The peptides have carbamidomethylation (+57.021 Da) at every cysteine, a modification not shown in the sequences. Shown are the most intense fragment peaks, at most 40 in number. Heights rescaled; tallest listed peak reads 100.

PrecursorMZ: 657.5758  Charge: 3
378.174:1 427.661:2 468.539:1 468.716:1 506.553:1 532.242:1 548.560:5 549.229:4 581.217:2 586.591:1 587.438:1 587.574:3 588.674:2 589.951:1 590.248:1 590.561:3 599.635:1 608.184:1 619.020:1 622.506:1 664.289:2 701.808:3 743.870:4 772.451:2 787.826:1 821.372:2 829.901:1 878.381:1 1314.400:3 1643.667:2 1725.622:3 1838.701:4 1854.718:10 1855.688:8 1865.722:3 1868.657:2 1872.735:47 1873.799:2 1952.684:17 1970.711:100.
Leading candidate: NDS(+79.97)GDHSDHMHYYQGK
ID confidence: very likely, 90%
Alternatives: none
Theoretical neutral mass: 1969.7051 Da
Error: +0.3 ppm
Backbone bonds with an ion: 5 of 15
Interpreted peaks:
* 1970.71 = p
* 701.81 = y11++
* 1643.67 = y14-H3PO4
* 588.67 = b10++
* 581.22 = y14+++
* 532.24 = y8++
* 787.83 = y13++

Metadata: The sample derives from Homo sapiens. The sample: strain: HEK293T; material: cell lysate; extract: TiO2 phosphopeptide enrichment; genotype: GFP only (control). The peptides come from proteins digested with trypsin.